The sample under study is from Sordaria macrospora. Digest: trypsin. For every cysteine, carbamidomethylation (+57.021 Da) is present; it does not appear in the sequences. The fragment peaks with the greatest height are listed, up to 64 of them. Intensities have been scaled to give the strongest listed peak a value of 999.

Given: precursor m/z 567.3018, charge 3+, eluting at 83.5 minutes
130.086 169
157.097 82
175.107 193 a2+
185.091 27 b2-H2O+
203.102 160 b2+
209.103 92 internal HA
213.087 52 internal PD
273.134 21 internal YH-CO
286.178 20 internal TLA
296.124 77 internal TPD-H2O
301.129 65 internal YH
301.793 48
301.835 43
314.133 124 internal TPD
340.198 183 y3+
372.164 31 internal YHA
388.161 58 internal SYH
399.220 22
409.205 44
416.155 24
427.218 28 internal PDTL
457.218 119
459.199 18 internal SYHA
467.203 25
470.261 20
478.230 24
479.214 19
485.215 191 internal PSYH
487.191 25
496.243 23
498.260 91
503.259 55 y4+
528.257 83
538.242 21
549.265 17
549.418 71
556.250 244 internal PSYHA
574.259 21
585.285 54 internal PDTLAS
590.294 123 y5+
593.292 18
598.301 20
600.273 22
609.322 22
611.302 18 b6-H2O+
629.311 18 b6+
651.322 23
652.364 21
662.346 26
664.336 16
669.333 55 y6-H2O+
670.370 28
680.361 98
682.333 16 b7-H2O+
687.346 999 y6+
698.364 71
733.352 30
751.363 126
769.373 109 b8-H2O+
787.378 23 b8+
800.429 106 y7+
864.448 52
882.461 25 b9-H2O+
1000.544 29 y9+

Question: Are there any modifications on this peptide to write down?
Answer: No reportable modification.

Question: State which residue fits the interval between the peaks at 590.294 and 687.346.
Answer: The match is proline (P): gap 97.052, residue mass 97.053.

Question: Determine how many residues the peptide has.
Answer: 16 residues long.

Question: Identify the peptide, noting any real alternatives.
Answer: TTPDTLASLLPSYHAL
Estimated confidence: 0.99
Next best: none

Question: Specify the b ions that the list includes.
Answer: b2, b6 and b8.

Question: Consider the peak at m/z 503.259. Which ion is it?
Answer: The identity of the m/z 503.259 peak is y4+: the last 4 residues (YHAL), charge 1+.